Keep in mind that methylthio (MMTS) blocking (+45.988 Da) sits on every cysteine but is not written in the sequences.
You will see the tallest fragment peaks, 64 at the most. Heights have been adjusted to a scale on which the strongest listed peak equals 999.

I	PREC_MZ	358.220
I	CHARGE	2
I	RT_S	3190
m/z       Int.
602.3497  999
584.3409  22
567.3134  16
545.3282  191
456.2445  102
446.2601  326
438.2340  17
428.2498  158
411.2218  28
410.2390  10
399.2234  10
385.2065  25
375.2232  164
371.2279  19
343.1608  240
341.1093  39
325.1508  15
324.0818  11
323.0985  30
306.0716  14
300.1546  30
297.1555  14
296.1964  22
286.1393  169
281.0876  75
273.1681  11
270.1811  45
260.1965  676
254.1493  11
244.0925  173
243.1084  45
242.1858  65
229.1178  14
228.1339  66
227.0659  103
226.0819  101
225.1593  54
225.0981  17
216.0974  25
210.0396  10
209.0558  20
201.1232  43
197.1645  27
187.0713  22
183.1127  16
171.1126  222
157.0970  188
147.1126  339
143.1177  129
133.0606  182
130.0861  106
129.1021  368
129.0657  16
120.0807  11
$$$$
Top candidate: LGVADLK - firm
Modifications: none; Elemental formula: C32H58N8O10; Monoisotopic mass: 714.4276 Da; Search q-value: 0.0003; Observed mass: 714.425 Da; Residues the ladder does not order: none
Fragment ions: y1-18 129.1021, y1-17 130.0861, a2 143.1177, y1 147.1126, int GV 157.0970, b2 171.1126, int AD 187.0713, int DL-28 201.1232, int GVA 228.1339, int DL 229.1178, a3 242.1858, y2 260.1965, b3 270.1811, y5^2 273.1681, int VAD 286.1393, int ADL 300.1546, int GVAD 343.1608, y3 375.2232, int VADL 399.2234, y4-18 428.2498, b5-18 438.2340, y4 446.2601, b5 456.2445, y5 545.3282, y6-18 584.3409, y6 602.3497

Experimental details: Taxon: Marchantia polymorpha. Digestion was done with trypsin. For these measurements the instrument was Orbitrap Exploris 480 and fragmentation was done by HCD.